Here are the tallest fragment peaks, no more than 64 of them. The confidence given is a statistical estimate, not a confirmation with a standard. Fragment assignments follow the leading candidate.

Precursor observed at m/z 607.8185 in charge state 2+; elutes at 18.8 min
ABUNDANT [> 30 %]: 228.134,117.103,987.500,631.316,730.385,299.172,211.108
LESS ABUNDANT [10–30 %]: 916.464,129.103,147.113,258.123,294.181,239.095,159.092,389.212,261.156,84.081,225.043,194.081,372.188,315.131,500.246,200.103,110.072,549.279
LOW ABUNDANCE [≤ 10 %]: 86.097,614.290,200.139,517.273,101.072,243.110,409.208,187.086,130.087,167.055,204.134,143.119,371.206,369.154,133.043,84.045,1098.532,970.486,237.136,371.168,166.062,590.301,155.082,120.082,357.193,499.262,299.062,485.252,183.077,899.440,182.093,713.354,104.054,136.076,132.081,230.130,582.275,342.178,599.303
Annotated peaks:
- 147.113: y1
- 204.134: y2
- 261.156: y3
- 389.212: y4
- 517.273: y5
- 631.316: y6
- 730.385: y7
- 916.464: y8
- 987.500: y9
- 228.134: b2
- 299.172: b3
- 485.252: b4
- 129.103: y1-H2O
- 130.087: y1-NH3
- 371.206: y4-H2O
- 372.188: y4-NH3
- 500.246: y5-NH3
- 614.290: y6-NH3
- 713.354: y7-NH3
- 899.440: y8-NH3
- 1098.532: y10-NH3
- 211.108: b2-NH3
- 200.139: a2
- 599.303: precursor-NH3²⁺
- 200.103: internal-QA
- 230.130: internal-AW-CO
- 243.110: internal-NQ
- 258.123: internal-AW
- 342.178: internal-VNQ
- 357.193: internal-AWV
- 371.168: internal-NQQ
- 84.045: Q-NH3 immonium
- 84.081: K-NH3 immonium
- 101.072: Q immonium
- 159.092: W immonium
Interpretation: VQAWVNQQGGK (0.99)
Modified residues: none
Elemental formula: C53H83N17O16
Calculated mass: 1213.6204 Da
Mass error: +1.7 ppm
Share of listed intensity explained: 69%
Neutral mass: 1213.622 Da
Stretches of unproven order: V1-Q2

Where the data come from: Proteins were proteolysed with trypsin. Precursor fragmentation: HCD.